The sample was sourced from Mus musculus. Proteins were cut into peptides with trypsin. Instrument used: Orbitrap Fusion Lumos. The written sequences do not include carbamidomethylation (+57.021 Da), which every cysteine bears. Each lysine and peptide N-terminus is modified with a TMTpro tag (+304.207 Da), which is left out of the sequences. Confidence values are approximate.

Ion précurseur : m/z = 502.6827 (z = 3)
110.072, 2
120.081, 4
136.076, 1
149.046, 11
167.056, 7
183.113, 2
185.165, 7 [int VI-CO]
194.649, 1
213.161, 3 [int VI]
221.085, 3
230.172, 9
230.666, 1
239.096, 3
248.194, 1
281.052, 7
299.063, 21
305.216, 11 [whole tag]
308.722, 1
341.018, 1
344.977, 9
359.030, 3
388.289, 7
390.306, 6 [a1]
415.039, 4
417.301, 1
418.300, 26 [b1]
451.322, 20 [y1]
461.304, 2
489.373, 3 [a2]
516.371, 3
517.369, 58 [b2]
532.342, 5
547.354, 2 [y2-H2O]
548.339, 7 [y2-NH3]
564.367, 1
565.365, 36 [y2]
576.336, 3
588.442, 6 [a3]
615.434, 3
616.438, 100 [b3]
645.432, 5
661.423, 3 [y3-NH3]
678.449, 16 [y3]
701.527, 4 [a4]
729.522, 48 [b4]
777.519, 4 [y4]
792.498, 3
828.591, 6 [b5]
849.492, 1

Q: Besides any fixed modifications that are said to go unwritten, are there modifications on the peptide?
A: No, none to report.

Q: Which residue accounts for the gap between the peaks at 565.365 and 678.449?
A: The gap is 113.084, which matches leucine or isoleucine (L/I), residue mass 113.084.

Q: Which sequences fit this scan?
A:
#1 LVVIVLNK | almost certain

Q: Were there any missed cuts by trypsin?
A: It has none.

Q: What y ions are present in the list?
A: y1, y2, y3 and y4.

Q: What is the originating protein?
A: Glutamate receptor ionotropic, NMDA 2A (Grin2a, P35436), residues 361 to 368.